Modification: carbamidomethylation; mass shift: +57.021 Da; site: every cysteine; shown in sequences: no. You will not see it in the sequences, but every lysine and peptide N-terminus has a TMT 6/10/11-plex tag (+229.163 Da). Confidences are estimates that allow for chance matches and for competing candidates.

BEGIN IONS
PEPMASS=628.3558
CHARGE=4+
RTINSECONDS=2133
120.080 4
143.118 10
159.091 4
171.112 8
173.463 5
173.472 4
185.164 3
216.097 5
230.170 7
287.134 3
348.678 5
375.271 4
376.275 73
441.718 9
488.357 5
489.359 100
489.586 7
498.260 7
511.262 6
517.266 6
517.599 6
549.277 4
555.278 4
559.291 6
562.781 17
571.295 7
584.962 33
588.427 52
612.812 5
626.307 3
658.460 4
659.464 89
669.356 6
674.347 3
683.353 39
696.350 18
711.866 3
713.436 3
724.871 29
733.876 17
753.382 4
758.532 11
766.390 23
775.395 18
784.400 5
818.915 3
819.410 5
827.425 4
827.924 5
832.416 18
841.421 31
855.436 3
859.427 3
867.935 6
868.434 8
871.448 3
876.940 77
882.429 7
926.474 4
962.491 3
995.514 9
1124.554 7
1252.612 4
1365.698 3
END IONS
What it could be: {"EAEHWLEQLTTNAVAVLK": "99%"}
Modifications: only the fixed ones
Molecular formula: C108[13C]8H186N26[15N]2O33
Calculated mass: 2509.3946 Da
Bonds covered: 15 of 17
From protein: Clustered mitochondria protein homolog (CLU1, G0S6Y4)
Protein positions: 1166-1183
Organism: Chaetomium thermophilum
Stretches of unproven order: E1-E3
Labelled peaks: 489.359 [y2], 659.464 [y4], 876.940 [b13(2+)], 376.275 [y1], 588.427 [y3], 683.353 [b9(2+)], 841.421 [b12(2+)], 724.871 [b10-H2O(2+)], 832.416 [b12-H2O(2+)], 775.395 [b11-H2O(2+)], 696.350 [b4], 562.781 [b7(2+)], 733.876 [b10(2+)], 758.532 [y5], 143.118 [AV-CO internal], 995.514 [b6], 441.718 [b5(2+)], 171.112 [AV internal], 868.434 [b13-NH3(2+)], 498.260 [b6(2+)], 882.429 [b5], 230.170 [tag ion], 1124.554 [b7], 559.291 [b3], 867.935 [b13-H2O(2+)], 348.678 [b4(2+)], 216.097 [TN internal], 784.400 [b11(2+)], 159.091 [imm. W], 926.474 [b14(2+)], 1252.612 [b8], 674.347 [b9-H2O(2+)], 1365.698 [b9], 287.134 [TNA internal]

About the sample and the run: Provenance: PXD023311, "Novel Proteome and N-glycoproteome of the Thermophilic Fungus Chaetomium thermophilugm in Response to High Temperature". organism=Thermochaetoides thermophila. Experimental condition: strain: CGMCC 3.17990; material: mycelium; medium: CCM medium; time: 3 days growth; temperature: 30, 50 and 55 °C mixed in one TMT set; fraction: 13. Proteins were subjected to digestion with trypsin. The peptide ions were fragmented by HCD; the mass spectrometer was Q Exactive Plus.